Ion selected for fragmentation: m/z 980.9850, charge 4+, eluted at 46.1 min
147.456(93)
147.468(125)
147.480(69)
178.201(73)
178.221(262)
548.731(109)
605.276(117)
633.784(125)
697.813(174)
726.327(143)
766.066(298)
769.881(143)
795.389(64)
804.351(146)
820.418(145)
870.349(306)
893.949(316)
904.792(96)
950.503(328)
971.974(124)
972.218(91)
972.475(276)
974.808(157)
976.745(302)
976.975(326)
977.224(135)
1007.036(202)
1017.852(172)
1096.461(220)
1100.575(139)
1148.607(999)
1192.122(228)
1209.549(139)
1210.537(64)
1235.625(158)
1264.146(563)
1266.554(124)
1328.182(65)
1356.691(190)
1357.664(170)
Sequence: IDC[Carbamidomethyl]HWSAPELGQGSSPWLLFTSNQAPGGTHKC[Carbamidomethyl]ILR - fairly high
Elemental formula: C173H262N50O51S2
Error: +5.7 ppm
Bonds covered: 13 of 34
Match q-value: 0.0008
Observed mass: 3919.911 Da
Assigned peaks: 548.73 -> b9^2, 605.28 -> b10^2, 633.78 -> b11^2, 697.81 -> b12^2, 726.33 -> b13^2, 766.07 -> y20^3, 769.88 -> y14^2, 804.35 -> b15-18^2, 820.42 -> y15^2, 870.35 -> b7, 893.95 -> y16^2, 904.79 -> y25^3, 950.50 -> y17^2, 976.75 -> prec-17^4, 1007.04 -> y18^2, 1017.85 -> y28^3, 1096.46 -> b9, 1148.61 -> y20^2, 1192.12 -> y21^2, 1209.55 -> b10, 1210.54 -> b10 13C, 1264.15 -> y23^2, 1266.55 -> b11, 1328.18 -> y24^2, 1356.69 -> y25^2

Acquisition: Measured on Orbitrap Fusion ETD (HCD). Origin: chemical peptide synthesis.